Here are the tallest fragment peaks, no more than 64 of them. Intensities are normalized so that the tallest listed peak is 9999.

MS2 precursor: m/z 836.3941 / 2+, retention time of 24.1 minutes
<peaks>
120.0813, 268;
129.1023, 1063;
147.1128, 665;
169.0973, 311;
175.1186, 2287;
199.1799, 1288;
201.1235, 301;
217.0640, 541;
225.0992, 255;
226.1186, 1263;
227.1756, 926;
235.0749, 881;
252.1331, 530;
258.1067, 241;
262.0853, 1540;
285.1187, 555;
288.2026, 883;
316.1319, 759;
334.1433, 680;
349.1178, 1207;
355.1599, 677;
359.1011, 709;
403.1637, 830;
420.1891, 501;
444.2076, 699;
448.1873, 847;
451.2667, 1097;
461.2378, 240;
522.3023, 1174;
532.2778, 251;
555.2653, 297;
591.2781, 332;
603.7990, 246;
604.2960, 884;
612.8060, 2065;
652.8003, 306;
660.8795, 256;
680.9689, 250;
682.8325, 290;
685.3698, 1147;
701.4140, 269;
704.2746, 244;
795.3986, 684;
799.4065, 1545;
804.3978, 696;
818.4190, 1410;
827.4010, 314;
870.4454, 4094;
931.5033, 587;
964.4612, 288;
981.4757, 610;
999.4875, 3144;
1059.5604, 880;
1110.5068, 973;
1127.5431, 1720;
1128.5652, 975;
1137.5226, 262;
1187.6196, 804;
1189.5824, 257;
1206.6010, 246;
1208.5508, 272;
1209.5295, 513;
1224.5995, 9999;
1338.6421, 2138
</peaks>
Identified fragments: y1 at 175.1186; y2 at 288.2026; y3 at 451.2667; y4 at 522.3023; y5 at 685.3698; y6 at 799.4065; y7 at 870.4454; y8 at 999.4875; y9 at 1127.5431; y10 at 1224.5995; y10²⁺ at 612.8060; y11 at 1338.6421; b3 at 334.1433; b4 at 448.1873; y8-H2O at 981.4757; y10-H2O²⁺ at 603.7990; y10-NH3²⁺ at 604.2960; b2-H2O at 169.0973; b3-H2O at 316.1319; a4 at 420.1891; p-CH4SO²⁺ at 804.3978; internal SM(ox)-H2O at 217.0640; internal PQ at 226.1186; internal SM(ox) at 235.0749; internal QE at 258.1067; internal M(ox)N at 262.0853; internal SM(ox)N at 349.1178; internal PQE at 355.1599
Ranking:
#1 VSM(ox)NPQEANYAYLR (very strong)
Molecular formula: C72H110N20O24S
Calculated mass: 1670.7723 Da
Error: +0.8 ppm
Intensity explained: 69%
Cleavages seen: 11 of 13
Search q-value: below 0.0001
Stretches of unproven order: V1-M3
Looks chimeric with: EM(ox)AHQQIGMEVLNR/2 at m/z 836.40, with y7 at 818.4190; y8 at 931.5033; y9 at 1059.5604; y10 at 1187.6196

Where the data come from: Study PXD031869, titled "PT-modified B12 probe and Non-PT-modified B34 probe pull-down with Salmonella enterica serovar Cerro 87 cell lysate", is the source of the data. The sample under study is from Salmonella enterica subsp. enterica serovar Cerro. The sample: strain: Cerro 87; material: cell lysate pull-down; medium: LB; treatment: PT-modified DNA probe B12 pull-down. Proteolytic enzyme: trypsin. Instrument for these spectra: Q Exactive.